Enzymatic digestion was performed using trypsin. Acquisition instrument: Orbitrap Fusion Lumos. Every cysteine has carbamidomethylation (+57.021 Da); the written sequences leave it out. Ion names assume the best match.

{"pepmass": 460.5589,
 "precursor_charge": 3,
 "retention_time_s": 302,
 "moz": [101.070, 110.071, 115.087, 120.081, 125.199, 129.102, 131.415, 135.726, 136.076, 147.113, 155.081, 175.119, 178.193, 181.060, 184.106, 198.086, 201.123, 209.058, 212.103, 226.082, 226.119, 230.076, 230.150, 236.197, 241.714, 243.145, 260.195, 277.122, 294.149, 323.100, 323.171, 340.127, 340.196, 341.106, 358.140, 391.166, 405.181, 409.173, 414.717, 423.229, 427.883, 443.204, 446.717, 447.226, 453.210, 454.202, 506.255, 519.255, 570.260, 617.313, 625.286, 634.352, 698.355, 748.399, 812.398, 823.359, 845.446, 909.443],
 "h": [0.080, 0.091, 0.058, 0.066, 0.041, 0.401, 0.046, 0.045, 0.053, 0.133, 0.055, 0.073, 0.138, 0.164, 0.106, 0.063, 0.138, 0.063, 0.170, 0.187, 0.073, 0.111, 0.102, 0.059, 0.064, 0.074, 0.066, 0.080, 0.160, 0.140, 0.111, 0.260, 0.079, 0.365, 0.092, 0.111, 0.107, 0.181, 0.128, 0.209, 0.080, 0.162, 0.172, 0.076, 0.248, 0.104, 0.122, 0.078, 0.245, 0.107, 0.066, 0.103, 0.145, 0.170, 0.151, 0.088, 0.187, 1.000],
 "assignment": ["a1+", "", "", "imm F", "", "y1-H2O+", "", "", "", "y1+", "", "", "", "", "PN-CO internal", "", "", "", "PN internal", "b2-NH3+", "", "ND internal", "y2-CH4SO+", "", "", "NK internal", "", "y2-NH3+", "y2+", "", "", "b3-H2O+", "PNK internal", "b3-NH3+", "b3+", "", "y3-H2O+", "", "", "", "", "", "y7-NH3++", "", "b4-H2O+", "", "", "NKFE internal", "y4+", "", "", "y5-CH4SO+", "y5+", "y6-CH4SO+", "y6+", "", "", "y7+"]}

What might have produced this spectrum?
1) QNDIPNKFEM(ox)K: near certain

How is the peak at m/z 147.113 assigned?
You are looking at y1+ at m/z 147.113, which corresponds to the last residue (K), charge 1+.

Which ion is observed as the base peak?
At m/z 909.443 the ion is y7+, which denotes the last 7 residues (PNKFEMK), charge 1+.

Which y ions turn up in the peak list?
y1, y2, y4, y5, y6 and y7.